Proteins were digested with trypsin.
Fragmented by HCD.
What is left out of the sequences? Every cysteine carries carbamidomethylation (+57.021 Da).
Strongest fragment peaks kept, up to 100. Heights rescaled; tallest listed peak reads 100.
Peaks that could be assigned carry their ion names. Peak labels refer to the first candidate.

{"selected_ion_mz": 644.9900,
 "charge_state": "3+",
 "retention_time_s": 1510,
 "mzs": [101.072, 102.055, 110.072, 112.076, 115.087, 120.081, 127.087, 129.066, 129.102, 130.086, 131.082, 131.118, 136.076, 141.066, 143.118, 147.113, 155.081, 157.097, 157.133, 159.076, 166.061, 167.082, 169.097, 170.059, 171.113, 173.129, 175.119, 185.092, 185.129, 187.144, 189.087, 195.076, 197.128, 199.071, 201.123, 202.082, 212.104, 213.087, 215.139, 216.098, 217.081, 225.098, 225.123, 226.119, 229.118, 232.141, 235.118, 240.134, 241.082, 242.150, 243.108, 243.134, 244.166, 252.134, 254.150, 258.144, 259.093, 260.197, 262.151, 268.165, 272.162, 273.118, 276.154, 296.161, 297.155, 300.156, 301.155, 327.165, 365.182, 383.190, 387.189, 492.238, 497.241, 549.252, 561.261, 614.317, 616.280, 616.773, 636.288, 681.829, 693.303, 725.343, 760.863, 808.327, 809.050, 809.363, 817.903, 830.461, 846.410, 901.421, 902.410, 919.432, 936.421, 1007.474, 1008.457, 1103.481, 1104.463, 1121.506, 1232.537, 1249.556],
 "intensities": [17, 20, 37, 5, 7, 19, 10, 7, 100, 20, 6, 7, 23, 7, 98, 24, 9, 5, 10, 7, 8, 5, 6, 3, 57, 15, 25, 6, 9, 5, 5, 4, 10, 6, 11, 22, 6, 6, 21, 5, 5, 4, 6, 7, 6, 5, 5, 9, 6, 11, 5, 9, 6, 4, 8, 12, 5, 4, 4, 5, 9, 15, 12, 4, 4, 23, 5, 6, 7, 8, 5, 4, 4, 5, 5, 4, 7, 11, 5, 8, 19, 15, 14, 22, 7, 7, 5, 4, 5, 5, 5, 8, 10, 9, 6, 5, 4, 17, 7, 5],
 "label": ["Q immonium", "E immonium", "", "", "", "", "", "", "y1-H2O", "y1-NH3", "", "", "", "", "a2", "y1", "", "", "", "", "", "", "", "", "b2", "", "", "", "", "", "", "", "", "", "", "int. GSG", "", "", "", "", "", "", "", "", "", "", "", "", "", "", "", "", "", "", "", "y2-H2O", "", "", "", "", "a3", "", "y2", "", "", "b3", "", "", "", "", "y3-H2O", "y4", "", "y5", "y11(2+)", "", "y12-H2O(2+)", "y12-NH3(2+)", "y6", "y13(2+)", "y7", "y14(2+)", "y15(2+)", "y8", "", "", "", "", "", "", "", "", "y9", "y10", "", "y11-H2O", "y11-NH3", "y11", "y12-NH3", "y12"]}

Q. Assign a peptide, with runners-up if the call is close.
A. AVELASLQNAKDGSGSEEK 99%